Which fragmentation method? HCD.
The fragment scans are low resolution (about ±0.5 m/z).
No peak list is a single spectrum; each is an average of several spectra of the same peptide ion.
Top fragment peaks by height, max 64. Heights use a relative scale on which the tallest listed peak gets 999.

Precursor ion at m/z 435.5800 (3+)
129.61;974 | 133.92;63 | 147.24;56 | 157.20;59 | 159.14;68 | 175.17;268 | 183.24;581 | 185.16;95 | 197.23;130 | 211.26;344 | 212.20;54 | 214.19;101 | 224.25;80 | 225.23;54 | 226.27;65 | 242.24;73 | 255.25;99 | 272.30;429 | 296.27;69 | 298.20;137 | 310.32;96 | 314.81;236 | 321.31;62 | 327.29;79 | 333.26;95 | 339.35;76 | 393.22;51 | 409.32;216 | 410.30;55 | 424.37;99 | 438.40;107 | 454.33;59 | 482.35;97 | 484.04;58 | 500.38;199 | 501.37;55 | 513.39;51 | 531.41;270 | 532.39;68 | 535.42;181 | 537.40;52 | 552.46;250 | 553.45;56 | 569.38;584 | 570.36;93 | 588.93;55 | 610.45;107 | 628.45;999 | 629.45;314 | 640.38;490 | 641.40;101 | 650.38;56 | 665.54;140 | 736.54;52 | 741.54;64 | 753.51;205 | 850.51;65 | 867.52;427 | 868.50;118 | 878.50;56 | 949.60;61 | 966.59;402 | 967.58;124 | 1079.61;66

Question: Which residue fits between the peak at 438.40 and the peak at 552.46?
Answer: The difference is 114.06, which corresponds to asparagine (N), residue mass 114.04.

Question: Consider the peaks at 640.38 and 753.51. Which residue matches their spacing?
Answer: Peak-to-peak difference 113.13; matches leucine or isoleucine (L/I), residue mass 113.08.

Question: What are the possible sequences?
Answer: {"KPIVNLAC(+57.02)HPR": "99%"}

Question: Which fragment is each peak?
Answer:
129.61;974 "unassigned" | 133.92;63 "unassigned" | 147.24;56 "unassigned" | 157.20;59 "y_1-H2O" | 159.14;68 "unassigned" | 175.17;268 "y_1" | 183.24;581 "unassigned" | 185.16;95 "unassigned" | 197.23;130 "unassigned" | 211.26;344 "unassigned" | 212.20;54 "unassigned" | 214.19;101 "y_5³⁺" | 224.25;80 "unassigned" | 225.23;54 "unassigned" | 226.27;65 "b_2" | 242.24;73 "unassigned" | 255.25;99 "y_2-NH3" | 272.30;429 "y_2" | 296.27;69 "unassigned" | 298.20;137 "unassigned" | 310.32;96 "unassigned" | 314.81;236 "unassigned" | 321.31;62 "unassigned" | 327.29;79 "unassigned" | 333.26;95 "b_6²⁺" | 339.35;76 "b_3" | 393.22;51 "unassigned" | 409.32;216 "y_3" | 410.30;55 "y_3 M+1" | 424.37;99 "unassigned" | 438.40;107 "b_4" | 454.33;59 "unassigned" | 482.35;97 "unassigned" | 484.04;58 "y_8²⁺" | 500.38;199 "unassigned" | 501.37;55 "unassigned" | 513.39;51 "unassigned" | 531.41;270 "unassigned" | 532.39;68 "unassigned" | 535.42;181 "b_5-NH3" | 537.40;52 "unassigned" | 552.46;250 "b_5" | 553.45;56 "b_5 M+1" | 569.38;584 "y_4" | 570.36;93 "y_4 M+1" | 588.93;55 "y_10²⁺" | 610.45;107 "unassigned" | 628.45;999 "unassigned" | 629.45;314 "unassigned" | 640.38;490 "y_5" | 641.40;101 "y_5 M+1" | 650.38;56 "unassigned" | 665.54;140 "b_6" | 736.54;52 "b_7" | 741.54;64 "unassigned" | 753.51;205 "y_6" | 850.51;65 "y_7-NH3" | 867.52;427 "y_7" | 868.50;118 "y_7 M+1" | 878.50;56 "unassigned" | 949.60;61 "y_8-NH3" | 966.59;402 "y_8" | 967.58;124 "y_8 M+1" | 1079.61;66 "y_9"

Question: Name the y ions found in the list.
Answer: y1, y2, y3, y4, y5, y6, y7, y8, y9 and y10.

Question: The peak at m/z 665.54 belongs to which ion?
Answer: What appears at m/z 665.54 is b_6, namely the first 6 residues (KPIVNL), charge 1+.